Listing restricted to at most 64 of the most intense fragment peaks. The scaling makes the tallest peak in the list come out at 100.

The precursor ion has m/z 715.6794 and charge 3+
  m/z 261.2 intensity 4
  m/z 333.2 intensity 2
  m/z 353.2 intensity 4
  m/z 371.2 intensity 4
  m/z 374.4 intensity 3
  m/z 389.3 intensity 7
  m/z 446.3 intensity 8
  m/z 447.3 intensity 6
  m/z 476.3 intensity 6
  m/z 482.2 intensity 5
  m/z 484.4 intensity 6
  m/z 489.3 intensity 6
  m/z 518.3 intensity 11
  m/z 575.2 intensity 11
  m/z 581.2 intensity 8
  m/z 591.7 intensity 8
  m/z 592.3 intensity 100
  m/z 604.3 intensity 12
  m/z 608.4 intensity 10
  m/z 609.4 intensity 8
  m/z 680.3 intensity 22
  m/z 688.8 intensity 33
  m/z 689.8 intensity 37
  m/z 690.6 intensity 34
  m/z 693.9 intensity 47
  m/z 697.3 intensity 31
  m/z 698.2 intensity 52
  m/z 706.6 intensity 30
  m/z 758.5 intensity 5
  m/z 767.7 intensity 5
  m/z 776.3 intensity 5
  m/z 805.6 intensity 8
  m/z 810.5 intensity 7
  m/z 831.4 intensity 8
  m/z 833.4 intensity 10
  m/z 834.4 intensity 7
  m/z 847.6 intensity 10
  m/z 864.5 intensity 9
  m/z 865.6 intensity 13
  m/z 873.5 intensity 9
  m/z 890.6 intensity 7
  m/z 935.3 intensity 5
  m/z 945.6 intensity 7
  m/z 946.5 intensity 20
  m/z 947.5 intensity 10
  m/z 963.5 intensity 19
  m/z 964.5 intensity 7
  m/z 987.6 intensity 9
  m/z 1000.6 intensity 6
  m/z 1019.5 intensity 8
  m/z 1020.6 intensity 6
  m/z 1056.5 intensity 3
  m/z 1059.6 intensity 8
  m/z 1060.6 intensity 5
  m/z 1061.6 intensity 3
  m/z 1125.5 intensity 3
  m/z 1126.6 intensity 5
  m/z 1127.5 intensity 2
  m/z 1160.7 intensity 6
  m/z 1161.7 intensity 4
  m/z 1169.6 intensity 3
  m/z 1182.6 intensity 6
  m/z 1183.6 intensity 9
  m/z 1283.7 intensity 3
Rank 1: IYNTEGSVVYEDSLELE[Carbamidomethyl]K
Conf.: tentative, 45%
Close rivals: IYNTEGSVVYEDSLE[Carbamidomethyl]LEK (doubtful, 20%)
Positional isomers that this scan does not fully resolve.
Identified fragments, taking the likeliest candidate: y2 = 333.2, y3 = 446.3, y4 = 575.2, y7 = 890.6, y8 = 1019.5, y9 = 1182.6, y9 2+ = 591.7, b8 = 864.5, b9 = 963.5, b9 2+ = 482.2, b10 = 1126.6, y6-NH3 = 758.5, y7-NH3 = 873.5, b5-NH3 = 604.3, b8-NH3 = 847.6, b9-H2O = 945.6, b9-NH3 = 946.5, b9-NH3 iso1 = 947.5, b9 iso1 = 964.5, y8 iso1 = 1020.6, b10 iso1 = 1127.5

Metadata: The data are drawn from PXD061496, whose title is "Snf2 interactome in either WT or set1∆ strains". The origin of the sample is Saccharomyces cerevisiae. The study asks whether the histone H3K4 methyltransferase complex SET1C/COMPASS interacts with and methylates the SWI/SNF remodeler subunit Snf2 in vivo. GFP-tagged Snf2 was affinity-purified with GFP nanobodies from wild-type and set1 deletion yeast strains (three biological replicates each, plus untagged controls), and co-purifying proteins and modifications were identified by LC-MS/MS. Recorded for this sample: material: Snf2-GFP affinity purification; extract: GFP nanobody pull-down, in-gel trypsin digest. Digestion: trypsin. The instrument in this experiment was Orbitrap Fusion. The fragment scans are low resolution (about ±0.5 m/z).